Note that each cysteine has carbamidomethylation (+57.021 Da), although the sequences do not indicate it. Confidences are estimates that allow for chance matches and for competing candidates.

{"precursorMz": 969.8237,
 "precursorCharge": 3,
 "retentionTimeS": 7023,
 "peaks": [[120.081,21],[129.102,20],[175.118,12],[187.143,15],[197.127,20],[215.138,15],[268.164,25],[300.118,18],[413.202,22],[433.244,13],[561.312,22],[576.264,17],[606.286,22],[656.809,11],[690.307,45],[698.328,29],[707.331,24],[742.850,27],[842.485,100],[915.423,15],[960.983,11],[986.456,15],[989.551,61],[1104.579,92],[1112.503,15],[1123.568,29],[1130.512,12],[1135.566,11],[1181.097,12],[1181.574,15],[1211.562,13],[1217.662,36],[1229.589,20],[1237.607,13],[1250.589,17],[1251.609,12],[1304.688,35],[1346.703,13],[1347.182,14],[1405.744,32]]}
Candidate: SPDIYNPQAGSVTTATSLDFPALSWLR [99%]
Formula: C131H199N33O42
Calculated monoisotopic mass: 2906.4450 Da
Order taken from the database: S1-D3, P7-Q8, G10-S11, V12-A15, P21-L23, S24-L26
Fragment annotation: 175.118 = y1; 561.312 = y4; 842.485 = y7; 989.551 = y8; 1104.579 = y9; 1217.662 = y10; 1304.688 = y11; 1405.744 = y12; 300.118 = b3; 413.202 = b4; 576.264 = b5; 690.307 = b6; 915.423 = b8; 986.456 = b9; 1130.512 = b11; 1112.503 = b11-18; 1211.562 = b12-18; 120.081 = imm. F

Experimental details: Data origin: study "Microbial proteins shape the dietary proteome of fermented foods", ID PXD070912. Sample details: material: tempeh; extract: SDS lysate, S-Trap tryptic peptides. Protease used: trypsin. Instrument: Orbitrap Exploris 480, HCD.